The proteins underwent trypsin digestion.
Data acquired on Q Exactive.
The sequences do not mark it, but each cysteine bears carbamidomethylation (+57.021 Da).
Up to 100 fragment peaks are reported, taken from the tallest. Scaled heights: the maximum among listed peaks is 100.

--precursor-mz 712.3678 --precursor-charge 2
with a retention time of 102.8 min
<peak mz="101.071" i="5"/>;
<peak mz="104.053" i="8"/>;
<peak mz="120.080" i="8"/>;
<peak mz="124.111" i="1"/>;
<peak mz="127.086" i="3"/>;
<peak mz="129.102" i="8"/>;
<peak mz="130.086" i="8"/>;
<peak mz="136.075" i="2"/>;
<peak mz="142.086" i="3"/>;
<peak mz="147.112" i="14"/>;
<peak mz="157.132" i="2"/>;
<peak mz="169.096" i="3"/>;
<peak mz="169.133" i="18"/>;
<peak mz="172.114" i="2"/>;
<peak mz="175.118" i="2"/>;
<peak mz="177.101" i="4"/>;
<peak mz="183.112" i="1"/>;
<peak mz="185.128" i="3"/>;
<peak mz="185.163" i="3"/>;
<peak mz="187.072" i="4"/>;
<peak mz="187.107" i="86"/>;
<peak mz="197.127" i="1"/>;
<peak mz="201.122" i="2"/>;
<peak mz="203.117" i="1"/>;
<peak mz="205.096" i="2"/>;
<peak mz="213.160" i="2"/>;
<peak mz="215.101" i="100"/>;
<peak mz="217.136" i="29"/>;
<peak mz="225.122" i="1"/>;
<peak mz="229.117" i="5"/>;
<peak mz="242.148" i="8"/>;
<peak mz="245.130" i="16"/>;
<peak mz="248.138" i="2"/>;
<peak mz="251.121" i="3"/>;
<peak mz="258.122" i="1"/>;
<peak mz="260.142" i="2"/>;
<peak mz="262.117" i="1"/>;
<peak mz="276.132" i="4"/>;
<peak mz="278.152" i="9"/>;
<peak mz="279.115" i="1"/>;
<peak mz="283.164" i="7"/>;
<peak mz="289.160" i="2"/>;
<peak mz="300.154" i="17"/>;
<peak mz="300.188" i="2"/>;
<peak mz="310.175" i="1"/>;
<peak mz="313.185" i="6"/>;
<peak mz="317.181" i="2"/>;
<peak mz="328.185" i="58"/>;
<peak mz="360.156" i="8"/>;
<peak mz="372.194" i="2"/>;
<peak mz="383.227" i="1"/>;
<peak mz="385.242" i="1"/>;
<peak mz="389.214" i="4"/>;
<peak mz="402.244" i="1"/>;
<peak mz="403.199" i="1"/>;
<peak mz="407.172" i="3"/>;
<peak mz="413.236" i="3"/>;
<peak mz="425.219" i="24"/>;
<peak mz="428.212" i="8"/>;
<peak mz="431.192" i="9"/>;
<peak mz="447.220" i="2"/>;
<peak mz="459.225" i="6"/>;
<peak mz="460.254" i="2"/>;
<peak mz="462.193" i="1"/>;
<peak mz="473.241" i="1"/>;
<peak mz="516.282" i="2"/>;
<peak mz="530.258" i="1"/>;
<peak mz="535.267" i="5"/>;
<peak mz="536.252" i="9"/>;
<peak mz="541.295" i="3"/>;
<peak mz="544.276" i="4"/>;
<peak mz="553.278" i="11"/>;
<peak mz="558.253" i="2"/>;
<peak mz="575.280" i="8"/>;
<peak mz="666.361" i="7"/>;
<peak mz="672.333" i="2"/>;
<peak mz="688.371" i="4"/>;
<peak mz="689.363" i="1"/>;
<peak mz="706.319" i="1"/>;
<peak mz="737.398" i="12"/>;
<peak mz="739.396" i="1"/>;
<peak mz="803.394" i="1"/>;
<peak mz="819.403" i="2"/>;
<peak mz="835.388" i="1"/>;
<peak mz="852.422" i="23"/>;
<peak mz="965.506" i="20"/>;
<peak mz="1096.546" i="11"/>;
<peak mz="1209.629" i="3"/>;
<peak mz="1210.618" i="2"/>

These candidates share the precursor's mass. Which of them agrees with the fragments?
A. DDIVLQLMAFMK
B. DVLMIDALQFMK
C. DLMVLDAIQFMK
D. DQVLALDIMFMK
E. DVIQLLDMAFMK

Answer: B

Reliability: 99%
Peak labels:
101.071,immonium Q
104.053,immonium M
120.080,immonium F
129.102,y1-H2O
130.086,y1-NH3
147.112,y1
157.132,int(AL-CO)
185.128,int(AL)
185.163,int(VL-CO)
187.072,int(DA)
187.107,a2
201.122,int(ID-CO)
213.160,int(VL)
215.101,b2
217.136,int(LM-CO)
229.117,int(ID)
242.148,int(LQ)
245.130,int(LM)
248.138,int(QF-CO)
251.121,int(FM-CO)
260.142,y2-H2O
276.132,int(QF)
278.152,y2
279.115,int(FM)
300.154,int(IDA)
300.188,a3
310.175,b3-H2O
313.185,int(ALQ)
328.185,b3
360.156,int(MID)
389.214,int(LQF)
407.172,int(QFM)
413.236,int(IDAL)
425.219,y3
428.212,int(DALQ)
431.192,int(MIDA)
459.225,b4
460.254,int(ALQF)
473.241,int(LMID)
535.267,y4-H2O
536.252,y4-NH3
553.278,y4
666.361,y5
737.398,y6
852.422,y7
965.506,y8
1096.546,y9
1209.629,y10